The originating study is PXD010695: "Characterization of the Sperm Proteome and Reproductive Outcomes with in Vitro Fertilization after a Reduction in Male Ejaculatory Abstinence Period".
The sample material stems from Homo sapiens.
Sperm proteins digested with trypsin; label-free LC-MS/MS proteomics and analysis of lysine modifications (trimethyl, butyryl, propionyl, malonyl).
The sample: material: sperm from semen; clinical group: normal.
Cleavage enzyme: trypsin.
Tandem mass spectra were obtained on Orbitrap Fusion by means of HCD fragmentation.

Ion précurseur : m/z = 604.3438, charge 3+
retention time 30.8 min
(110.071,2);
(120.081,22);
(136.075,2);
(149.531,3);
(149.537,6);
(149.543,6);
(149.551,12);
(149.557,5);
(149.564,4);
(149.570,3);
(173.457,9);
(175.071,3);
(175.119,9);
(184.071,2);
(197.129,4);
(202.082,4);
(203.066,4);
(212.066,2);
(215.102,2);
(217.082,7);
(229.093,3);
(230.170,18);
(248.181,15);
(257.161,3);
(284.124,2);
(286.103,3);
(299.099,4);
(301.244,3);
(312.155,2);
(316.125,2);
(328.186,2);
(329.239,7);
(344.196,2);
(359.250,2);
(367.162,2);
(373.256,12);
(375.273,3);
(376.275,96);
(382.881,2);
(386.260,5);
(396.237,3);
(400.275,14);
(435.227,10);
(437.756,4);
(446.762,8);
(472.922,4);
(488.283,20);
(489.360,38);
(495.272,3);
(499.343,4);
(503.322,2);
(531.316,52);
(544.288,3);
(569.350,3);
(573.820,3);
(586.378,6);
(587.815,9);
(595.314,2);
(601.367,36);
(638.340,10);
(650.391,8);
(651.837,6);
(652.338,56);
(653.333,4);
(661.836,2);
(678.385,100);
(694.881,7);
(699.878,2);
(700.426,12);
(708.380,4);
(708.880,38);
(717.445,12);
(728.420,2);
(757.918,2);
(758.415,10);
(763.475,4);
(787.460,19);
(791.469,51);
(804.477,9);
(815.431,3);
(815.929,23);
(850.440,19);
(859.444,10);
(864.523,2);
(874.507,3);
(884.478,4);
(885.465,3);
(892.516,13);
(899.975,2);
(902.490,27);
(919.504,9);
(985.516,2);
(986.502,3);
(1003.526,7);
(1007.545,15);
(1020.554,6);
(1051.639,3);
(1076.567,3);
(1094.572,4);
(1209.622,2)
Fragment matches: 376.28 -> y1 +K(+229.16); 489.36 -> y2 +I; 717.45 -> y4 +NN; 804.48 -> y5 +S; 919.50 -> y6 +D; 1020.55 -> y7 +T; 329.24 -> b1 +(+229.16)-V; 400.28 -> b2 +A; 531.32 -> b3 +M; 678.39 -> b4 +F; 791.47 -> b5 +L; 892.52 -> b6 +T; 1007.55 -> b7 +D; 1094.57 -> b8 +S; 359.25 -> y1-NH3; 586.38 -> y3-NH3; 1003.53 -> y7-NH3; 874.51 -> b6-H2O; 1076.57 -> b8-H2O; 301.24 -> a1; 503.32 -> a3; 650.39 -> a4; 763.48 -> a5; 864.52 -> a6; 175.07 -> int. DS-CO; 184.07 -> int. SN-H2O; 202.08 -> int. SN; 203.07 -> int. DS; 217.08 -> int. TD; 229.09 -> int. NN; 316.13 -> int. SNN; 120.08 -> imm. F; 230.17 -> whole tag
Call: (+229.16)-VAMFLTDSNNIK(+229.16) [very high, 99%]
Modified residues: a TMT 6/10/11-plex tag on the N-terminus and a TMT 6/10/11-plex tag on K12
Molecular formula: C75[13C]8H137N17[15N]2O23S
Precursor error: +1.7 ppm
Cleavages seen: 10 of 11